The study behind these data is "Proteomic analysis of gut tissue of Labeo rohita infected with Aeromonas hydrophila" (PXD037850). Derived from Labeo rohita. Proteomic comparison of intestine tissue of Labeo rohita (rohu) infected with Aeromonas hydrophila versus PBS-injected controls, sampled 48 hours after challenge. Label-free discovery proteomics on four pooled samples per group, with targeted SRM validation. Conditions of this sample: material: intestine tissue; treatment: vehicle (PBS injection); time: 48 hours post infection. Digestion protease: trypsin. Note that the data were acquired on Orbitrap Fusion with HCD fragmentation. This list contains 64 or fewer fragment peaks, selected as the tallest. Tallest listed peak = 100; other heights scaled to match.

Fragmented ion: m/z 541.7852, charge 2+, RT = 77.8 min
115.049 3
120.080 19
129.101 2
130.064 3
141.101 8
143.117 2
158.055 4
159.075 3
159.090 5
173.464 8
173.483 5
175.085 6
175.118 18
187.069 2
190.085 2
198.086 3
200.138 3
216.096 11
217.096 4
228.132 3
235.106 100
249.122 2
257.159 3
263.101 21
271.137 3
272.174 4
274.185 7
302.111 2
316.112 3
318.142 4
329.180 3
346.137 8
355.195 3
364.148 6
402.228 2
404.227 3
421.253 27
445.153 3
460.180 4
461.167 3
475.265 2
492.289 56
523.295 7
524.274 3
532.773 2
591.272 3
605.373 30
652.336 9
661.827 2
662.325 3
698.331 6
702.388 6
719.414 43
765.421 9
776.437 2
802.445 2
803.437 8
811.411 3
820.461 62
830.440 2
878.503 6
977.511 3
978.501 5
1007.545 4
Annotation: 120.080 imm(F); 175.118 y1; 198.086 int. TN-18; 200.138 int. NL-28; 216.096 int. TN; 228.132 int. NL; 235.106 a2; 249.122 int. FT; 257.159 y2-17; 263.101 b2; 274.185 y2; 329.180 int. TNL; 346.137 b3-18; 364.148 b3; 404.227 y3-17; 421.253 y3; 460.180 b4-18; 461.167 b4-17; 475.265 y4-17; 492.289 y4; 532.773 prec-18(2+); 591.272 b5; 605.373 y5; 702.388 y6-17; 719.414 y6; 802.445 y7-18; 803.437 y7-17; 820.461 y7
Suggested sequence: DFTNLAFVR
Conf.: very high
Could also be: -
Formula: C50H75N13O14
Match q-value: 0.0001
Residues the ladder does not order: D1-F2
Likely co-fragmented peptide: IWDAEELLEGYKR [z=3] - 523.295 y4; 652.336 y5; 765.421 y6; 878.503 y7; 1007.545 y8